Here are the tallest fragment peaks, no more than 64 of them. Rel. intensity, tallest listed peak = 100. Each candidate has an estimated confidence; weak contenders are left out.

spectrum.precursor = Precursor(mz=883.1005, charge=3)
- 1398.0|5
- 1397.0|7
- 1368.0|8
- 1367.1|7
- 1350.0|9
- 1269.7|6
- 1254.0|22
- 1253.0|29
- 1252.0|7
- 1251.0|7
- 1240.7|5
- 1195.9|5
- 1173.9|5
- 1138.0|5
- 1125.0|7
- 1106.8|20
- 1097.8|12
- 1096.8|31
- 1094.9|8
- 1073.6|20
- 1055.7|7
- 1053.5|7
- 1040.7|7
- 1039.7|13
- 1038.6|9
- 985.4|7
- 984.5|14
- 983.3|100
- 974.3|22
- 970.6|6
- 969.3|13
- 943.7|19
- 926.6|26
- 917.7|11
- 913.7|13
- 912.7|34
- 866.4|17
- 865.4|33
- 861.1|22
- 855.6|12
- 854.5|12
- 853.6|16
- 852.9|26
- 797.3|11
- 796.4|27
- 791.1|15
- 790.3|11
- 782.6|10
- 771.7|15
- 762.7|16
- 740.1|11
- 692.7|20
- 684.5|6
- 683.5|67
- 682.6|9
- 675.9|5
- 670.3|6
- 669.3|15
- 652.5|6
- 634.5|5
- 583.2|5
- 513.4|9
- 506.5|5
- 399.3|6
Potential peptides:
  HQLSGQGGIQSDGLYYFIPSEQSK[Label:13C(6)15N(2)]: 90%
Modifications: a heavy SILAC label on K24
Calculated monoisotopic mass: 2646.2805 Da
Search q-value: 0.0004
Species: Staphylococcus aureus
Measured neutral mass: 2646.280 Da
Order not shown by the fragments: H1-G7, G8-L14, P19-K24
Ion assignments:
- 1398.0|5 <?>
- 1397.0|7 <?>
- 1368.0|8 <?>
- 1367.1|7 <?>
- 1350.0|9 <?>
- 1269.7|6 <y10>
- 1254.0|22 <?>
- 1253.0|29 <?>
- 1252.0|7 <?>
- 1251.0|7 <?>
- 1240.7|5 <?>
- 1195.9|5 <?>
- 1173.9|5 <?>
- 1138.0|5 <?>
- 1125.0|7 <?>
- 1106.8|20 <y9>
- 1097.8|12 <?>
- 1096.8|31 <?>
- 1094.9|8 <?>
- 1073.6|20 <?>
- 1055.7|7 <?>
- 1053.5|7 <?>
- 1040.7|7 <?>
- 1039.7|13 <?>
- 1038.6|9 <?>
- 985.4|7 <?>
- 984.5|14 <?>
- 983.3|100 <b18++>
- 974.3|22 <b18-H2O++>
- 970.6|6 <y17++>
- 969.3|13 <?>
- 943.7|19 <y8>
- 926.6|26 <b17++ or y8-NH3>
- 917.7|11 <b17-H2O++>
- 913.7|13 <?>
- 912.7|34 <?>
- 866.4|17 <?>
- 865.4|33 <?>
- 861.1|22 <?>
- 855.6|12 <?>
- 854.5|12 <?>
- 853.6|16 <?>
- 852.9|26 <b16++>
- 797.3|11 <y7 isotope>
- 796.4|27 <y7>
- 791.1|15 <?>
- 790.3|11 <?>
- 782.6|10 <?>
- 771.7|15 <b15++>
- 762.7|16 <b15-H2O++>
- 740.1|11 <?>
- 692.7|20 <?>
- 684.5|6 <y6 isotope>
- 683.5|67 <y6>
- 682.6|9 <?>
- 675.9|5 <?>
- 670.3|6 <?>
- 669.3|15 <?>
- 652.5|6 <?>
- 634.5|5 <b6-NH3>
- 583.2|5 <?>
- 513.4|9 <?>
- 506.5|5 <b5-NH3>
- 399.3|6 <?>

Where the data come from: The material is from Staphylococcus aureus subsp. aureus str. Newman. Conditions of this sample: strain: Newman; material: cells; medium: chemically defined medium without methionine; treatment: methionine addition after methionine deprivation; dose: 10 mM methionine. Peptides were produced with trypsin as the protease. Fragment m/z values are accurate only to about 0.5.